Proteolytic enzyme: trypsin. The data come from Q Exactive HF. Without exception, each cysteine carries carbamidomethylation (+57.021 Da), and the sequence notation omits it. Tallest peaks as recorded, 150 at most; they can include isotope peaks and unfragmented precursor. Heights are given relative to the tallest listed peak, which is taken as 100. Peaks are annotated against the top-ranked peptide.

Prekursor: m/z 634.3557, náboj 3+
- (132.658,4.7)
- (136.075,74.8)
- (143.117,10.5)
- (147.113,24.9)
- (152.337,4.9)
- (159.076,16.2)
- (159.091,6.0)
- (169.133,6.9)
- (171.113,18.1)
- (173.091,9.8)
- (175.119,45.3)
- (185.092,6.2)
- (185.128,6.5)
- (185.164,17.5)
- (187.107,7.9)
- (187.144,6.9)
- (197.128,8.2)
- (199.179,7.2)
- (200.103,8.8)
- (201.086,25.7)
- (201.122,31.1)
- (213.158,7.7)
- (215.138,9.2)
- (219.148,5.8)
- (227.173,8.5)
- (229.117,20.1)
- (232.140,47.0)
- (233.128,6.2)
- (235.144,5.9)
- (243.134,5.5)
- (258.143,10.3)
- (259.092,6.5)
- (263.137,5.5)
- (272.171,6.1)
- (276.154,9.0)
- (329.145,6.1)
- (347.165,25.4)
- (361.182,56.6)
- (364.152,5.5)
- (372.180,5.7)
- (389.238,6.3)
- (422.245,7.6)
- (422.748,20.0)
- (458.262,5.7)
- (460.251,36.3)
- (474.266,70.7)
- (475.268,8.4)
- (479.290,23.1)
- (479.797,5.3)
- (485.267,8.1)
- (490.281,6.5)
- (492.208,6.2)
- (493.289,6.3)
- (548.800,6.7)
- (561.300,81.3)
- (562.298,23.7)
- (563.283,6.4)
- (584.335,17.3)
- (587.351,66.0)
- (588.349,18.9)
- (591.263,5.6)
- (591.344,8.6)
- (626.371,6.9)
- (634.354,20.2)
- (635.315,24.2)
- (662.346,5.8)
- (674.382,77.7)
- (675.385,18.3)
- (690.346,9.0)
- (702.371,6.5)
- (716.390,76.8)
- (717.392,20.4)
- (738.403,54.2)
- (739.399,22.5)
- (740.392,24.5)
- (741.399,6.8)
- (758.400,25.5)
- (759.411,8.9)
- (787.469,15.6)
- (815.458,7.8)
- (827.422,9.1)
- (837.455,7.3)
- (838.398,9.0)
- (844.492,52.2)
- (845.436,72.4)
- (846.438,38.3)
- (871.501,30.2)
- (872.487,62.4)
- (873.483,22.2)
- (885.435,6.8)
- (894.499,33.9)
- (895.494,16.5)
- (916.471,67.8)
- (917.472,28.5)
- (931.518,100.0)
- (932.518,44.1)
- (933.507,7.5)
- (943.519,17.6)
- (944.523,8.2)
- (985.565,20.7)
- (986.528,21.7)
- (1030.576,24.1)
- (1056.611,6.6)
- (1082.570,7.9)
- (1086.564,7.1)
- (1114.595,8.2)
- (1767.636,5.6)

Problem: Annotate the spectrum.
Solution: 175.12 = y1+ +R, 232.14 = y2+ +G, 361.18 = y3+ +E, 474.27 = y4+ +L, 587.35 = y5+ +L, 716.39 = y6+ +E, 845.44 = y7+ +E, 916.47 = y8+ +A, 1086.56 = y10+ +GL, 702.37 = b6+, 815.46 = b7+ +L, 872.49 = b8+ +G, 985.57 = b9+ +L, 493.29 = b9++, 1056.61 = b10+ +A, 827.42 = y7-H2O+, 233.13 = a2+, 634.35 = precursor+++, 136.08 = immonium Y, 475.27 = y4+ isotope, 588.35 = y5+ isotope, 717.39 = y6+ isotope, 846.44 = y7+ isotope, 873.48 = b8+ isotope, 917.47 = y8+ isotope

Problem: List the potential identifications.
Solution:
1. YPVKDVLGLAEELLEGR | probable
Probable second peptide in the scan: AGKDLVSSLVSGLLTIGDR, charge 3, m/z 634.36; its peaks: 347.17 = y3+, 460.25 = y4+, 485.27 = b5+, 561.30 = y5+, 584.34 = b6+, 674.38 = y6+, 758.40 = b8+, 787.47 = y7+, 844.49 = y8+, 931.52 = y9+